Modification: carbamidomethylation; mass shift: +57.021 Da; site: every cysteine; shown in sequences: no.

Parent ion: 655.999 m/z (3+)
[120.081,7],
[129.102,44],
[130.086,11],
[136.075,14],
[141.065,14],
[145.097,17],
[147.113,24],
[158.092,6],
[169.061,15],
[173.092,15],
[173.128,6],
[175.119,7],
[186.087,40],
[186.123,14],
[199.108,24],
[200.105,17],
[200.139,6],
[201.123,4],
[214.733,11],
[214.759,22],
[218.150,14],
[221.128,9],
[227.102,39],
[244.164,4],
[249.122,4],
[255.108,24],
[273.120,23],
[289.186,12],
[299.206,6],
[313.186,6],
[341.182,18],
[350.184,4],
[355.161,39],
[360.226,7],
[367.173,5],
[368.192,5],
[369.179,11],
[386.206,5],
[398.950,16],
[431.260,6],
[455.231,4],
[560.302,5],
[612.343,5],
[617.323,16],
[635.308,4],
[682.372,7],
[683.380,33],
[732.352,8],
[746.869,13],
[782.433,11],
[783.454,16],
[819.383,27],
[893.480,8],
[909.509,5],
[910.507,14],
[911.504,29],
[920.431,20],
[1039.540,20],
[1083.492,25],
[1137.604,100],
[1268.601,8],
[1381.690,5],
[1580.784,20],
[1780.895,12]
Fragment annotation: 147.113 -> y1, 218.150 -> y2, 289.186 -> y3, 145.097 -> y3++, 360.226 -> y4, 431.260 -> y5, 560.302 -> y6, 617.323 -> y7, 732.352 -> y8, 819.383 -> y9, 920.431 -> y10, 1083.492 -> y11, 1268.601 -> y13, 1381.690 -> y14, 1580.784 -> y16, 1780.895 -> y18, 186.087 -> b2, 273.120 -> b3, 386.206 -> b4, 129.102 -> y1-H2O, 130.086 -> y1-NH3, 200.139 -> y2-H2O, 201.123 -> y2-NH3, 746.869 -> y15-NH3++, 169.061 -> b2-NH3, 255.108 -> b3-H2O, 368.192 -> b4-H2O, 369.179 -> b4-NH3, 158.092 -> a2, 186.123 -> internal GK, 299.206 -> internal LGK, 313.186 -> internal LAQ, 136.075 -> Y immonium
Call: ANSLAQLGKYTSDGEAAAAK (99%)
Theoretical neutral mass: 1964.9803 Da
Share of listed intensity explained: 48%
Cleavages seen: 16 of 19
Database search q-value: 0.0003
From protein: Fructose-bisphosphate aldolase (LOC100836194, I1IN47)
Residues: 359-378
Species: Brachypodium distachyon
Neutral mass: 1964.975 Da
Stretches of unproven order: A1-N2, A5-Q6, G8-K9

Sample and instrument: Taxonomy: Brachypodium distachyon. The sample: material: leaf; health: healthy; extract: co-immunoprecipitation eluate, in-gel trypsin digest. Digestion enzyme: trypsin. Instrument for these spectra: Q Exactive HF. Processing: isotope clusters collapsed and converted to charge 1; other peaks left as measured.